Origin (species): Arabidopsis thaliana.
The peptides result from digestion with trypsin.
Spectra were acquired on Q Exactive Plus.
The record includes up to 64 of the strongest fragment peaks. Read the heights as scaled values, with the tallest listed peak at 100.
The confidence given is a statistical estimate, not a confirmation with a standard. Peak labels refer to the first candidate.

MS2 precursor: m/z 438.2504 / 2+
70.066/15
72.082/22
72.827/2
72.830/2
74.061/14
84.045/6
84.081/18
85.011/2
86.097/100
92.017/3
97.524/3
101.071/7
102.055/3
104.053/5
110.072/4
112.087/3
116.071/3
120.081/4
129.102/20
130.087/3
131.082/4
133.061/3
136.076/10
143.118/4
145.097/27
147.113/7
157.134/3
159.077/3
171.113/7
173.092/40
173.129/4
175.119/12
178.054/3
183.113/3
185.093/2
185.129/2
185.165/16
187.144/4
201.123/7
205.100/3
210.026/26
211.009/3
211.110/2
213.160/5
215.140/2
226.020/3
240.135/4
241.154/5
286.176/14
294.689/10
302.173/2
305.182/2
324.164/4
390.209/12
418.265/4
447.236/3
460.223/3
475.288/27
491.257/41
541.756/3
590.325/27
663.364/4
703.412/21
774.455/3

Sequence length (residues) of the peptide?
Residue count: 9.

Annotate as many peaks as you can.
| m/z | ion |
|---|---|
| 175.12 | y1 |
| 390.21 | y4 |
| 491.26 | y5 |
| 590.33 | y6 |
| 703.41 | y7 |
| 774.46 | y8 |
| 173.09 | b2 |
| 286.18 | b3 |
| 74.06 | a1 |
| 145.10 | a2 |
| 131.08 | TG-CO internal |
| 157.13 | AL-CO internal |
| 159.08 | TG internal |
| 173.13 | VT-CO internal |
| 183.11 | VT-H2O internal |
| 185.13 | AL internal |
| 185.17 | LV-CO internal |
| 201.12 | VT internal |
| 213.16 | LV internal |
| 72.08 | immonium V |
| 86.10 | immonium L/I |
| 112.09 | immonium R-NH3 |

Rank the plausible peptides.
TALVTGGTR
ID confidence: firm, 99%
Runners-up: none

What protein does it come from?
Tropinone reductase homolog At5g06060 (At5g06060, Q9LHT0), residues 13 to 21.

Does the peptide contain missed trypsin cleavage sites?
Missed sites: 0.